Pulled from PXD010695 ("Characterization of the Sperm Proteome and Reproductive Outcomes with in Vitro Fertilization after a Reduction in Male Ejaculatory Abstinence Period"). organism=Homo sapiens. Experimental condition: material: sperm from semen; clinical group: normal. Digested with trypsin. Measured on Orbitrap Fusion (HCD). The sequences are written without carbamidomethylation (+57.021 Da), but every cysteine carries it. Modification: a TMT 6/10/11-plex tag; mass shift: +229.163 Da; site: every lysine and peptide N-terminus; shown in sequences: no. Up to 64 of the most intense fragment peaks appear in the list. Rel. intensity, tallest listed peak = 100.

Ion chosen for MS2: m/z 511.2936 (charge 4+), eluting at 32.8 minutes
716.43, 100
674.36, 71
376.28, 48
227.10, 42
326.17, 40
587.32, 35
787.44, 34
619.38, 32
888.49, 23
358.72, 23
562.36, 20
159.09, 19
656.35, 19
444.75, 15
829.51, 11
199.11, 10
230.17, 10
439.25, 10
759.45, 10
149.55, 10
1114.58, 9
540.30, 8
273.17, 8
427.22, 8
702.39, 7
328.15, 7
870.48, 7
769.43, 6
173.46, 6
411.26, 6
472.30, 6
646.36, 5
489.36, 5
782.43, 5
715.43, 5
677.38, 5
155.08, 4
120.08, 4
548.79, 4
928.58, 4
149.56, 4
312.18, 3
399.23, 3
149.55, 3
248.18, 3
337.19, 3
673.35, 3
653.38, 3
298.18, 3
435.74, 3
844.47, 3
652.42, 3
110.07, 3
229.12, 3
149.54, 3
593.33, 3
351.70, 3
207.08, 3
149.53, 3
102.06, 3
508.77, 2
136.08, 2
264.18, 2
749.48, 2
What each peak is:
| m/z | ion |
|---|---|
| 376.28 | y1 |
| 562.36 | y2 |
| 619.38 | y3 |
| 716.43 | y4 |
| 358.72 | y4^2+ |
| 829.51 | y5 |
| 928.58 | y6 |
| 472.30 | b2 |
| 587.32 | b3 |
| 674.36 | b4 |
| 787.44 | b5 |
| 888.49 | b6 |
| 1114.58 | b8 |
| 273.17 | y2-NH3^2+ |
| 656.35 | b4-H2O |
| 769.43 | b5-H2O |
| 870.48 | b6-H2O |
| 646.36 | a4 |
| 759.45 | a5 |
| 155.08 | internal PG |
| 199.11 | internal TP |
| 227.10 | internal PE |
| 229.12 | internal LD |
| 326.17 | internal PEV |
| 328.15 | internal TPE |
| 399.23 | internal SITP |
| 427.22 | internal TPEV |
| 439.25 | internal PEVL |
| 593.33 | internal PEVLPG |
| 102.06 | Imm-E |
| 159.09 | Imm-W |
| 230.17 | intact tag |
Call: ELDSITPEVLPGWK
ID confidence: near certain, 99%
Formula: C89[13C]8H154N18[15N]2O27
Theoretical neutral mass: 2041.1501 Da
Precursor mass error: -2.4 ppm
Intensity explained: 82%
Cleavages seen: 11 of 13
Organism: Homo sapiens
Observed mass: 2041.145 Da
Residues whose order the peaks leave open: E1-L2, P7-E8